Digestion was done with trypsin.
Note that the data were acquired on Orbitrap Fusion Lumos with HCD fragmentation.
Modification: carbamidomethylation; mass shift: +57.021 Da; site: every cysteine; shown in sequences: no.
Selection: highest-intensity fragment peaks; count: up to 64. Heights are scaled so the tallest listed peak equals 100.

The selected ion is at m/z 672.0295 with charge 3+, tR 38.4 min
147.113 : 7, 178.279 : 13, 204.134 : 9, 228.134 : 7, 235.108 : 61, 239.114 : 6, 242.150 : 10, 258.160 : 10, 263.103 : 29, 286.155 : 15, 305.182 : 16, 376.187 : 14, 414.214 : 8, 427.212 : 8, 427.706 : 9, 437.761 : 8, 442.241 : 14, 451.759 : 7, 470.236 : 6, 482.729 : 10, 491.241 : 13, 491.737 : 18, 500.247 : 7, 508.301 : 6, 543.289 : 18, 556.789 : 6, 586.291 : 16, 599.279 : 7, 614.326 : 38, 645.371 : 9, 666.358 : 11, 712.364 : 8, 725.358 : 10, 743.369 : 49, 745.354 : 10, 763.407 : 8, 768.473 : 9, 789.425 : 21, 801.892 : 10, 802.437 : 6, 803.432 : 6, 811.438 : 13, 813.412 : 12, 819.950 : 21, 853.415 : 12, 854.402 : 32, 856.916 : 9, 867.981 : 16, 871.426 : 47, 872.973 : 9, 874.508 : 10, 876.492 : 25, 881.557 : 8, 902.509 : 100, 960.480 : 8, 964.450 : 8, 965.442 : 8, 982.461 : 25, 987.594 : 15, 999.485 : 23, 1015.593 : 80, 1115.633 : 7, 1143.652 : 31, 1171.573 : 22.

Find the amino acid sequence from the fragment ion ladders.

Precursor at m/z 672.0295 and 3+, hence neutral mass 2013.067 Da.

From the C-terminus, the y series, with water plus one proton (19.018) as its origin:
y1 147.113: +128.095 = K
y2 204.134: +57.021 = G
y3 305.182: +101.048 = T
y4 442.241: +137.059 = H
y5 543.289: +101.048 = T
y6 614.326: +71.037 = A
y7 743.369: +129.043 = E
y8 871.426: +128.057 = Q
y9 999.485: +128.059 = Q
From the last y ion up to MH+: 1014.59 = a gap, left open

From a start of one proton (1.007), the b ions read from the N-terminal end:
b2 263.103: +262.096 = a gap that fits D + F, or M + M (order open)
b3 376.187: +113.084 = L/I
b5 645.371: +269.184 = a gap that fits L/I + R (order open)
b7 789.425: +144.054 = a gap that fits G + S (order open)
b8 902.509: +113.084 = L/I
b9 1015.593: +113.084 = L/I
b10 1143.652: +128.059 = Q

That gives <262.096>L<269.184><144.054>LLQQEATHTGK; these steps do not settle the rest. L is written for L/I.

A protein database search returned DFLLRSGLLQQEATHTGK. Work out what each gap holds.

262.096: DF, 262.095 by calculation
269.184: LR, 269.185 by calculation
144.054: SG, 144.053 by calculation
Peptide mass: 2013.064 Da (calculated).

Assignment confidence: 99%
Fragment ions: {"y1": 147.113, "y2": 204.134, "y3": 305.182, "y4": 442.241, "y5": 543.289, "y6": 614.326, "y7": 743.369, "y8": 871.426, "y9": 999.485, "y9++": 500.247, "y10++": 556.789, "y14++": 763.407, "y15++": 819.950, "y16++": 876.492, "b2": 263.103, "b3": 376.187, "b5": 645.371, "b7": 789.425, "b8": 902.509, "b8++": 451.759, "b9": 1015.593, "b9++": 508.301, "b10": 1143.652, "y7-H2O": 725.358, "y8-H2O": 853.415, "y8-NH3": 854.402, "y8-H2O++": 427.212, "y8-NH3++": 427.706, "y9-NH3": 982.461, "y9-H2O++": 491.241, "y9-NH3++": 491.737, "y15-NH3++": 811.438, "y16-NH3++": 867.981, "a2": 235.108, "a9": 987.594, "p-NH3+++": 666.358, "internal-TH": 239.114, "internal-LQ": 242.150}
Likely co-fragmented peptide: VWQLGSSSPNFTLEGHEK (3+), giving b2 286.155, b3 414.214, y4 470.236, y5 599.279, y6 712.364, y7 813.412, y8 960.480, y10 1171.573